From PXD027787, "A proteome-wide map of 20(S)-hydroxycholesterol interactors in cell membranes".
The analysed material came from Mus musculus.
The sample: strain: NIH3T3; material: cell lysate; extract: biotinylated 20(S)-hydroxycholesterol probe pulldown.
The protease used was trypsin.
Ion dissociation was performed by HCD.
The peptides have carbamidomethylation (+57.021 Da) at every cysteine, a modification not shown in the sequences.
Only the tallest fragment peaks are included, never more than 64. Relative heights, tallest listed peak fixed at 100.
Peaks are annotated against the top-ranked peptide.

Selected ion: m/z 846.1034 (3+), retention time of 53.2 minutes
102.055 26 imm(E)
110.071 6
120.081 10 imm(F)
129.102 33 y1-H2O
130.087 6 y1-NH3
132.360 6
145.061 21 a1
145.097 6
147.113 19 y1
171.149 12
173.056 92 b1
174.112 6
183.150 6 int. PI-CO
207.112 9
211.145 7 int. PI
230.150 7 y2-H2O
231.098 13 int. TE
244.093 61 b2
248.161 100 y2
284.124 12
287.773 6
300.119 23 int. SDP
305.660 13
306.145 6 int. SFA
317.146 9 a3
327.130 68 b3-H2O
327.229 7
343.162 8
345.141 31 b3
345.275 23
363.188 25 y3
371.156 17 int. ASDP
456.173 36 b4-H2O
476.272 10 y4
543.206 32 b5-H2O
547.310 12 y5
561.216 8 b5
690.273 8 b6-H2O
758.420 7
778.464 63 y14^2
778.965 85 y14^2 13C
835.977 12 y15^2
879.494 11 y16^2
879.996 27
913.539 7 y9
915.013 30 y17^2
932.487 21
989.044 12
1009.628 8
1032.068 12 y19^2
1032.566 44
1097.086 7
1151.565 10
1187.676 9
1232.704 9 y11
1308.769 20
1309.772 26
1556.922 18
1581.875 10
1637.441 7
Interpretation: (+43.01)-EATESFASDPILYRPVAVALDTK, strong, 90%
Elemental formula: C113H178N28O38
Mass error: +1.1 ppm
Bond coverage: 16 of 22
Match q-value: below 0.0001
Source protein: Pyruvate kinase PKM (Pkm, P52480)
Location: 93-115